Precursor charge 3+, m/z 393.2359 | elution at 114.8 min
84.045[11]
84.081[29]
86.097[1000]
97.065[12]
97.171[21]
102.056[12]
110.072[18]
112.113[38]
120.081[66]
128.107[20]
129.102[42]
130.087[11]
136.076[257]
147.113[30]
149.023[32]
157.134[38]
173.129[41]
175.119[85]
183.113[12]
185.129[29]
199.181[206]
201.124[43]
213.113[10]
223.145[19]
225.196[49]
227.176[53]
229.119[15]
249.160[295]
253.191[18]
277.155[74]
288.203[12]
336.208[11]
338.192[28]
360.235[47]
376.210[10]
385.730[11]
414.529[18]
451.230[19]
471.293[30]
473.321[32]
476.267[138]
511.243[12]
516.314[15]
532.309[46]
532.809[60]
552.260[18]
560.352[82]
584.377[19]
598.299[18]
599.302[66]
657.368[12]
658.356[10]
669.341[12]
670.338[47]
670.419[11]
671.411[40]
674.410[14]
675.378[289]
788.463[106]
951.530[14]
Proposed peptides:
  ILYIDSLGKR | 0.99
Mods: none
Chemical formula: C54H92N14O15
Calculated monoisotopic mass: 1176.6867 Da
Matched intensity: 77%
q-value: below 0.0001
Source protein: Protein ELYS homolog (Elys, Q9VWE6)
Location: 713-722
Neutral mass: 1176.686 Da
Ion assignments: y1+ 175.119; y3+ 360.235; y4+ 473.321; y5+ 560.352; y6+ 675.378; y6++ 338.192; y7+ 788.463; y8+ 951.530; y8++ 476.267; y9++ 532.809; b2+ 227.176; y6-H2O+ 657.368; y6-NH3+ 658.356; y7-H2O++ 385.730; a2+ 199.181; int(SL-CO) 173.129; int(SL-H2O) 183.113; int(SL) 201.124; int(ID) 229.119; int(LY-CO) 249.160; int(LY) 277.155; imm K-NH3 84.081; imm L/I 86.097; imm Y 136.076

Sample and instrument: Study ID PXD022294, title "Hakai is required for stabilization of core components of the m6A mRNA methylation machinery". The material is from Drosophila melanogaster. Conditions of this sample: strain: S2R+; material: cells; genotype: control knockdown (lacZ dsRNA). Proteolysis was carried out with trypsin. Instrument: Q Exactive Plus (fragmentation by HCD).